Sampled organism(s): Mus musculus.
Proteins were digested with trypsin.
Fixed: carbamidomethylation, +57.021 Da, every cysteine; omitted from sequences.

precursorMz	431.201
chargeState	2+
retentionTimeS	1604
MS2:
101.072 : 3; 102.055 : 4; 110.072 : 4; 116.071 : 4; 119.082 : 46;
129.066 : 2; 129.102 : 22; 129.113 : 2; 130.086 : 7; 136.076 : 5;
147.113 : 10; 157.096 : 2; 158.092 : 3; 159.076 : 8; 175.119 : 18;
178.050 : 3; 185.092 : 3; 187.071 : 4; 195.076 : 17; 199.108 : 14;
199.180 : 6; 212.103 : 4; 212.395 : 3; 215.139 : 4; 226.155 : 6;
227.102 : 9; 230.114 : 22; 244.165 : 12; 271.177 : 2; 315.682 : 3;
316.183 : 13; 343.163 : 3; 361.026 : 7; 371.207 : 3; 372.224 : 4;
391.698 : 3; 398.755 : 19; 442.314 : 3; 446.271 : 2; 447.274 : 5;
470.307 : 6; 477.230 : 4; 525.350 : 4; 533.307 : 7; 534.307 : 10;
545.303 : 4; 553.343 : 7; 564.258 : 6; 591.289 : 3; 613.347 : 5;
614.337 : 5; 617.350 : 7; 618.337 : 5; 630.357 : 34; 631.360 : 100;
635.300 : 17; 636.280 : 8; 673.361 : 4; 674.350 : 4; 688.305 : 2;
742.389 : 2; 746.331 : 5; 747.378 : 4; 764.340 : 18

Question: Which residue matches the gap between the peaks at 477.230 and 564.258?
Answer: Observed difference: 87.028. Matching residue: serine (S). Residue mass: 87.032.

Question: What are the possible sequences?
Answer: PEASGSGEK (very high)

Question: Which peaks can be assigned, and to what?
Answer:
129.102: y1-H2O
230.114: y5-H2O^2
764.340: y8
635.300: y7
199.108: a2
147.113: y1
227.102: b2
130.086: y1-NH3
564.258: y6
746.331: y8-H2O
477.230: y5
102.055: imm. E

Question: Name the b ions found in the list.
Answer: b2.

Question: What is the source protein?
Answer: Cytochrome b5 type B (Cyb5b, Q9CQX2), residues 4 to 12.